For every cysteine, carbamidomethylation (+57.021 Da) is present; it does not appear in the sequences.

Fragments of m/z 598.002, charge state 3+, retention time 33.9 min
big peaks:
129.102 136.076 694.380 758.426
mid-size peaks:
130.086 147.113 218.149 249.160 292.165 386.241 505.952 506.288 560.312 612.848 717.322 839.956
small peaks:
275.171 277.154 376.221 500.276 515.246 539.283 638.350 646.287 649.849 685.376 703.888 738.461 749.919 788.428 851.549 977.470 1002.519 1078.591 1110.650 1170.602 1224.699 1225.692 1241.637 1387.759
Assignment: LYKYNCVIRPVPAAK
Conf.: almost certain
Close rivals: n/a
Molecular formula: C83H134N22O20S
Calculated monoisotopic mass: 1790.9865 Da
Explained intensity: 84%
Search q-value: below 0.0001
Source protein: Cystatin fetuin-B-type domain-containing protein (A0A8P4G3X5)
Protein positions: 130-144
Species: Dicentrarchus labrax
Neutral mass: 1790.984 Da
Matched peaks: y1-H2O at 129.10, y1-NH3 at 130.09, immonium Y at 136.08, y1 at 147.11, y2 at 218.15, a2 at 249.16, b2 at 277.15, YK internal at 292.17, y4 at 386.24, y13^3 at 505.95, y13^3 isotope at 506.29, y14^3 at 560.31, y11^2 at 612.85, y12^2 at 694.38, b11^2 at 703.89, y7 at 738.46, y13-NH3^2 at 749.92, y13^2 at 758.43, y14^2 at 839.96, y8 at 851.55, y10 at 1110.65, y11 at 1224.70, y11 isotope at 1225.69, y12 at 1387.76

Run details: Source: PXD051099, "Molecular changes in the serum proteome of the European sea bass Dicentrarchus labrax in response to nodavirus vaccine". The origin of the sample is Dicentrarchus labrax. The sample: material: blood serum. Protease for the digest: trypsin. Instrument for these spectra: Orbitrap Exploris 480.